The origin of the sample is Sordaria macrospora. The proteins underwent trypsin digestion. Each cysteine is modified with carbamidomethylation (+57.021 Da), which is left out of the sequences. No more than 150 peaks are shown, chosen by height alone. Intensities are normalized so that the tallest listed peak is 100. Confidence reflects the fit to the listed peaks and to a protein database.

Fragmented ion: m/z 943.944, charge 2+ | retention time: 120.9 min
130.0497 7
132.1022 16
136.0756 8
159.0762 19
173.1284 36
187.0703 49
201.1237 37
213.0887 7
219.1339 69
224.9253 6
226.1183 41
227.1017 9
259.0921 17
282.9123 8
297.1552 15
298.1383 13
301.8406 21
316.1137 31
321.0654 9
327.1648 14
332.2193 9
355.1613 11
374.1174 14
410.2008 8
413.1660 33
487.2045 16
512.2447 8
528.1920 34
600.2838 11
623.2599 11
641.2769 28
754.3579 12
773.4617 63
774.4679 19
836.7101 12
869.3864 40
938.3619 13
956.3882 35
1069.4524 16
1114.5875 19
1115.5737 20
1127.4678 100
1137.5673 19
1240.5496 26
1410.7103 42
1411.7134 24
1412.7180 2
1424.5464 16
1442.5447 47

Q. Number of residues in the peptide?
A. The peptide is 17 residues long.

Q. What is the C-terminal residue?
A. Leucine or isoleucine, L/I.

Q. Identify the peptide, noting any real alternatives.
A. DAEPEADDILDEEILSL
Match confidence: very strong
Alternatives: none

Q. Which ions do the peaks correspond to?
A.
ion	m/z
y1+	132.1022
a2+	159.0762
b2+	187.0703
y2-H2O+	201.1237
y2+	219.1339
int AEP	298.1383
b3+	316.1137
y3+	332.2193
int DEE	374.1174
b4+	413.1660
int LDEE	487.2045
int PEADD	528.1920
int PEADDI	641.2769
b9-H2O+	938.3619
b9+	956.3882
b10+	1069.4524
b13-H2O+	1424.5464

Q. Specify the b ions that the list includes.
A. b2, b3, b4, b9 and b10.

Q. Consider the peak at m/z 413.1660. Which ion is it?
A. m/z 413.1660 = b4+; the first 4 residues (DAEP), charge 1+.

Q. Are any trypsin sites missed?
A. No.

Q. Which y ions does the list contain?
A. y1, y2 and y3.